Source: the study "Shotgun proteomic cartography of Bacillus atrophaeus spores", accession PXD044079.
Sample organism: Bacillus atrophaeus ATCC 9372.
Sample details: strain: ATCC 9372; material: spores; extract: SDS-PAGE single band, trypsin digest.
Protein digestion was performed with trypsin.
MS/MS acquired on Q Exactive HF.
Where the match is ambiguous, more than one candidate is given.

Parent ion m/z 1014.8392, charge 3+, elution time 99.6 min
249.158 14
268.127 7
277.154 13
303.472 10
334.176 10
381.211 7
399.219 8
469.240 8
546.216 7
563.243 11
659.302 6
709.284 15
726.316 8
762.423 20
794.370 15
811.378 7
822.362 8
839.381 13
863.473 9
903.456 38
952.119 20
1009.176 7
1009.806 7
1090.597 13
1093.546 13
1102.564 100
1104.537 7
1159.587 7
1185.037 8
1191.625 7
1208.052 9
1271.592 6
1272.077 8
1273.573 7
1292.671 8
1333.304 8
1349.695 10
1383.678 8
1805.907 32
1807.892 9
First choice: LYGYDNIPSTLPETEGTTGGLTPYQAKR
Estimated confidence: 90%
Competing matches: none close
Modifications: none
Backbone bonds with an ion: 11 of 27
Source protein: Phenylalanine--tRNA ligase beta subunit (pheT, A0ABM5LZQ7)
Protein positions: 476-503
Residues the ladder does not order: L1-Y2, Y4-N6, P8-L11, P12-E15, G19-L21, P23-R28
Peak annotations:
| m/z | ion |
|---|---|
| 249.158 | a2 |
| 277.154 | b2 |
| 334.176 | b3 |
| 709.284 | b6-NH3 |
| 726.316 | b6 |
| 762.423 | y6 |
| 822.362 | b7-NH3 |
| 839.381 | b7 |
| 863.473 | y7 |
| 903.456 | y17(2+) |
| 1009.176 | p-NH3(3+) |
| 1090.597 | y10 |
| 1093.546 | y21-H2O(2+) |
| 1102.564 | y21(2+) |
| 1191.625 | y11 |
| 1292.671 | y12 |
| 1349.695 | y13 |
| 1383.678 | y26(2+) |
| 1805.907 | y17 |